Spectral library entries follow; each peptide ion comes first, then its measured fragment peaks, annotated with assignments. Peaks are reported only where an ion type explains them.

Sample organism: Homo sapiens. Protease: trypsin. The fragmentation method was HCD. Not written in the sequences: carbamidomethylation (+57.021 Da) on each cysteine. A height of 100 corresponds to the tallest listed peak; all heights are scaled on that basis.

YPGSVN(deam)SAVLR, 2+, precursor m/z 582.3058
112.087 [4] Imm-R-NH3
127.087 [4] int. PG-CO
136.076 [62] Imm-Y
155.082 [17] int. PG
158.093 [10] y1-NH3
175.119 [64] y1
224.103 [4] int. PGS-H2O
233.129 [17] a2
242.114 [13] int. PGS
261.124 [8] b2
341.182 [4] int. PGSV
456.209 [6] int. PGSVN(deam)
458.310 [5] y4
491.769 [9] y10-H2O++
500.775 [52] y10++
545.341 [34] y5
660.368 [40] y6
759.438 [16] y7
846.469 [29] y8
885.483 [5] y9-H2O
903.491 [100] y9
1000.544 [24] y10
Confidence: 99%

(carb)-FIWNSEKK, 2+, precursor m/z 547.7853
84.045 [4] Imm-E-H2O
84.082 [22] Imm-K-NH3
86.097 [94] Imm-L/I
102.055 [6] Imm-E
120.081 [91] Imm-F
129.102 [58] y1-H2O
130.086 [12] y1-NH3
147.113 [17] y1
159.092 [47] Imm-W
163.087 [100] a1
191.081 [80] b1
202.082 [8] int. NS
240.135 [8] int. EK-H2O
257.197 [4] y2-H2O
258.144 [3] int. EK
272.176 [4] int. IW-CO
275.208 [23] y2
300.171 [6] int. IW
301.129 [9] int. WN
304.165 [9] b2
331.124 [5] int. NSE
345.177 [3] int. SEK
386.240 [2] y3-H2O
387.693 [4] y6-NH3++
452.747 [4] y7++
491.284 [15] y4
517.201 [4] int. WNSE
587.314 [2] y5-H2O
588.305 [6] y5-NH3
605.326 [26] y5
773.388 [4] y6-H2O
774.383 [9] y6-NH3
791.403 [71] y6
904.488 [12] y7
Confidence: 99%